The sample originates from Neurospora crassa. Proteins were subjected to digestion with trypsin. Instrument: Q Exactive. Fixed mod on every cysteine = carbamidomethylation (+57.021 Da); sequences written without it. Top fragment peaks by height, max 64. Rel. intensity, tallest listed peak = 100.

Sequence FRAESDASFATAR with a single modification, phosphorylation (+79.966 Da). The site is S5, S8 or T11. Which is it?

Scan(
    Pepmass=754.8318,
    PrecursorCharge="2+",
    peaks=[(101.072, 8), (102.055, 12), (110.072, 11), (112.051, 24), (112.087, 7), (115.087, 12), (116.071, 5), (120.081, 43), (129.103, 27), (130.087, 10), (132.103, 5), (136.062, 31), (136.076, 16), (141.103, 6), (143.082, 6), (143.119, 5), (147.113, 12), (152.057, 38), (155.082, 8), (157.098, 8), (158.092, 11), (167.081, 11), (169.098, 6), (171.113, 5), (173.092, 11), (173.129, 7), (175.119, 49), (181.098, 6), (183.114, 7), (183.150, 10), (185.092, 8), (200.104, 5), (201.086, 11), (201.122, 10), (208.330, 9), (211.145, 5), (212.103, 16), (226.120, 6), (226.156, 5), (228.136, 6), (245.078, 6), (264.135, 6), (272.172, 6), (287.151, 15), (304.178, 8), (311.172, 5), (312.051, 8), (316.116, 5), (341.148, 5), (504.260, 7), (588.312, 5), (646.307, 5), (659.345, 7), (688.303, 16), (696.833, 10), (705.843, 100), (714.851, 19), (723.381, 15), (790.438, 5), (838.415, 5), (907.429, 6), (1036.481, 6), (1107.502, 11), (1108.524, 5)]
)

S5 is the site: FRAES(ph)DASFATAR. Modification at S5 explains y(7) at 723.381 and y(8) at 838.415; modification at S8 does not. With the modification on S5 there is a fit to y(7) at 723.381 and y(8) at 838.415; with it on T11 there is not.

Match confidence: 0.99
Marked peaks: [(705.843, "prec-H3PO4(2+)"), (175.119, "y(1)"), (120.081, "Imm-F"), (688.303, "b(6)-H3PO4"), (287.151, "b(2)-NH3"), (723.381, "y(7)"), (102.055, "Imm-E"), (158.092, "y(1)-NH3"), (1107.502, "y(11)-H3PO4"), (304.178, "b(2)"), (112.087, "Imm-R-NH3"), (504.260, "b(4)"), (907.429, "y(9)-H3PO4"), (1036.481, "y(10)-H3PO4"), (838.415, "y(8)")]